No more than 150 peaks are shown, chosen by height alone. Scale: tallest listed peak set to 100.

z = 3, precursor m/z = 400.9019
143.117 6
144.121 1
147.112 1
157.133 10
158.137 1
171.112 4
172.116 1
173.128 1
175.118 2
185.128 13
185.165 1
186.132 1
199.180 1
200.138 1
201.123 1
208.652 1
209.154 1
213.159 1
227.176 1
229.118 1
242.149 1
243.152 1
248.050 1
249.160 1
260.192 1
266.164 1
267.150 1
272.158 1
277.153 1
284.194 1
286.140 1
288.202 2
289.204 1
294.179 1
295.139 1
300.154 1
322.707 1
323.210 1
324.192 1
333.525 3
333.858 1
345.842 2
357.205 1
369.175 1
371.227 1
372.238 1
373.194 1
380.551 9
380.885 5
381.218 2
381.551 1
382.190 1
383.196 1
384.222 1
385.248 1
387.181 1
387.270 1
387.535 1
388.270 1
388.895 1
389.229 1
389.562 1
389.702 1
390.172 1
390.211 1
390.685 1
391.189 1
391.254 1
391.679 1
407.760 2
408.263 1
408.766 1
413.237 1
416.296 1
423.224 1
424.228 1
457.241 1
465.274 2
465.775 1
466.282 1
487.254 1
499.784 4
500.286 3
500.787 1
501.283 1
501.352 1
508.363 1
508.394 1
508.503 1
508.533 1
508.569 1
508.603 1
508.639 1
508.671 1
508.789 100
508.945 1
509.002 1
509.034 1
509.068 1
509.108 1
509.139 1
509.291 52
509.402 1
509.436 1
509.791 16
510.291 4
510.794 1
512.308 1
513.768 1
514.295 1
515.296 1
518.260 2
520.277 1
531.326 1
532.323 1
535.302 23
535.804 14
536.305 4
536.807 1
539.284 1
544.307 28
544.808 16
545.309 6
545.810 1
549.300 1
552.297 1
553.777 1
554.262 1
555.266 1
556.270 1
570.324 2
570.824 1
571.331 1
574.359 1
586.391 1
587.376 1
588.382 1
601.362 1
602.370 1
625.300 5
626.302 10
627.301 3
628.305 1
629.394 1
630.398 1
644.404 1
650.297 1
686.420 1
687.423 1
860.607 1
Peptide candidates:
- LASDAVLDKIR (prob. 99%)
Calculated monoisotopic mass: 1199.6874 Da
Intensity explained: 61%
Bonds covered: 10 of 10
Observed mass: 1199.684 Da
Order not fixed by the main ion series: none
Ion assignments: 175.118 = y1, 288.202 = y2, 416.296 = y3, 208.652 = y3²⁺, 531.326 = y4, 266.164 = y4²⁺, 644.404 = y5, 322.707 = y5²⁺, 372.238 = y6²⁺, 407.760 = y7²⁺, 465.274 = y8²⁺, 508.789 = y9²⁺, 544.307 = y10²⁺, 185.128 = b2, 272.158 = b3, 200.138 = y3-NH3²⁺, 514.295 = y4-NH3, 499.784 = y9-H2O²⁺, 535.302 = y10-H2O²⁺, 369.175 = b4-H2O, 539.284 = b6-H2O, 157.133 = a2, 143.117 = int(AV-CO), 171.112 = int(AV), 185.165 = int(VL-CO), 201.123 = int(LD-CO), 213.159 = int(VL), 229.118 = int(LD), 284.194 = int(AVL), 286.140 = int(DAV), 144.121 = int(AV-CO) M+1, 158.137 = a2 M+1, 172.116 = int(AV) M+1, 186.132 = b2 M+1, 209.154 = y3²⁺ M+1, 289.204 = y2 M+1, 323.210 = y5²⁺ M+1, 408.263 = y7²⁺ M+1, 408.766 = y7²⁺ M+2, 465.775 = y8²⁺ M+1, 500.286 = y9-H2O²⁺ M+1, 500.787 = y9-H2O²⁺ M+2, 515.296 = y4-NH3 M+1, 535.804 = y10-H2O²⁺ M+1, 536.305 = y10-H2O²⁺ M+2, 536.807 = y10-H2O²⁺ M+3, 544.808 = y10²⁺ M+1, 545.309 = y10²⁺ M+2, 545.810 = y10²⁺ M+3

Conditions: Proteins were proteolysed with trypsin. Fragmentation was carried out by CID, with LTQ Orbitrap Velos as the instrument.